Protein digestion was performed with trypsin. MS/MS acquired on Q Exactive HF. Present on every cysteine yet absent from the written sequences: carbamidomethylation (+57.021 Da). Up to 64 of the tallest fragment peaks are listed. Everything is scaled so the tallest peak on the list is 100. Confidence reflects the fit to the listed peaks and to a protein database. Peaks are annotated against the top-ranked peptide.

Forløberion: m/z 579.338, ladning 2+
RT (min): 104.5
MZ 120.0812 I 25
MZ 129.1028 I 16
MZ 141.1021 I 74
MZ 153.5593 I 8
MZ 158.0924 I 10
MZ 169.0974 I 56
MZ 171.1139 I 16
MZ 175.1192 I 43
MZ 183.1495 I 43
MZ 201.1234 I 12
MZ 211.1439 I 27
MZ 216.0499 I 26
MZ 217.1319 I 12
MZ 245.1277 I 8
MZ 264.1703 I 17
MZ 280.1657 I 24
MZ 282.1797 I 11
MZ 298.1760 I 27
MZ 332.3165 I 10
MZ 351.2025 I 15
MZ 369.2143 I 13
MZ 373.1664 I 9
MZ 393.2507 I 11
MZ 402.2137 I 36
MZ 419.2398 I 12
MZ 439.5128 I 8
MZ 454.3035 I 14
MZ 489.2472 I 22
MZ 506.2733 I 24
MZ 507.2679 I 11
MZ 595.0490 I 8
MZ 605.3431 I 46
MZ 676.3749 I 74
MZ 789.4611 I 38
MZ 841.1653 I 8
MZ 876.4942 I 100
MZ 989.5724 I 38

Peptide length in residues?
Length: 11 residues.

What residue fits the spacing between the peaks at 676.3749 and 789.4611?
For a gap of 113.0862, the match is leucine or isoleucine (L/I), with residue mass 113.0841.

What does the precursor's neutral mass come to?
From (m/z − 1.00728) × 2 we get 1156.661 Da.

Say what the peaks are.
175.1192  y1 +R
419.2398  y3 +PF
506.2733  y4 +S
605.3431  y5 +V
676.3749  y6 +A
789.4611  y7 +L
876.4942  y8 +S
989.5724  y9 +L
169.0974  b2 +AP
282.1797  b3 +L
369.2143  b4 +S
158.0924  y1-17
402.2137  y3-17
489.2472  y4-17
264.1703  b3-18
351.2025  b4-18
141.1021  a2
171.1139  internal-AV
183.1495  internal-PL-28
201.1234  internal-LS
211.1439  internal-PL
217.1319  internal-PF-28
245.1277  internal-PF
280.1657  internal-PLS-18
298.1760  internal-PLS
120.0812  immonium F

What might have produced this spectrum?
APLSLAVSPFR
Probability: 0.99